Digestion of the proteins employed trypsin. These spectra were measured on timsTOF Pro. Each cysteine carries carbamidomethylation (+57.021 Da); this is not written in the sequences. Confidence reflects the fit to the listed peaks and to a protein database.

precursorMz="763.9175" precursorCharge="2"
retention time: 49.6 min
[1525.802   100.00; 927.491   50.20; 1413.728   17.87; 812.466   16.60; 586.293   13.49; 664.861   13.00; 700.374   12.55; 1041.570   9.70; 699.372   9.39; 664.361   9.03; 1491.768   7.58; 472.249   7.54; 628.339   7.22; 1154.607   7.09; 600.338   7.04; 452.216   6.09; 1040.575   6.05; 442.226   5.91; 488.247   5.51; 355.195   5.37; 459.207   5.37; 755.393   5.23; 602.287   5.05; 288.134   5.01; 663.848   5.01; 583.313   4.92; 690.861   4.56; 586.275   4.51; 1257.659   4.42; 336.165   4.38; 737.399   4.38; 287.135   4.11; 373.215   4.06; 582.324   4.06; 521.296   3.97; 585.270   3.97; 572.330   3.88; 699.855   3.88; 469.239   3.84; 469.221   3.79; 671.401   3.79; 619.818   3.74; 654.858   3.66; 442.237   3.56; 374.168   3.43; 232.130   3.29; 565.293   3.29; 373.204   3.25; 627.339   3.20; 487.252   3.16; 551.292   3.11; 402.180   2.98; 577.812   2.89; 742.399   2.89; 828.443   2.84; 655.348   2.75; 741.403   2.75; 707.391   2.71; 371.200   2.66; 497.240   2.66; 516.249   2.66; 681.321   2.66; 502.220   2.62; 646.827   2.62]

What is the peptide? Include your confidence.
ISATNIDLINTSHK
ID confidence: very high

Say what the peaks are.
m/z 371.200: y3
m/z 472.249: y4
m/z 586.293: y5
m/z 699.372: y6
m/z 812.466: y7
m/z 927.491: y8
m/z 1040.575: y9
m/z 1154.607: y10
m/z 577.812: y10^2
m/z 628.339: y11^2
m/z 663.848: y12^2
m/z 1413.728: y13
m/z 373.204: b4
m/z 487.252: b5
m/z 600.338: b6
m/z 828.443: b8
m/z 690.861: b13^2
m/z 619.818: y11-NH3^2
m/z 654.858: y12-H2O^2
m/z 655.348: y12-NH3^2
m/z 355.195: b4-H2O
m/z 469.239: b5-H2O
m/z 582.324: b6-H2O
m/z 583.313: b6-NH3
m/z 755.393: parent-NH3^2
m/z 287.135: int. ATN
m/z 374.168: int. SATN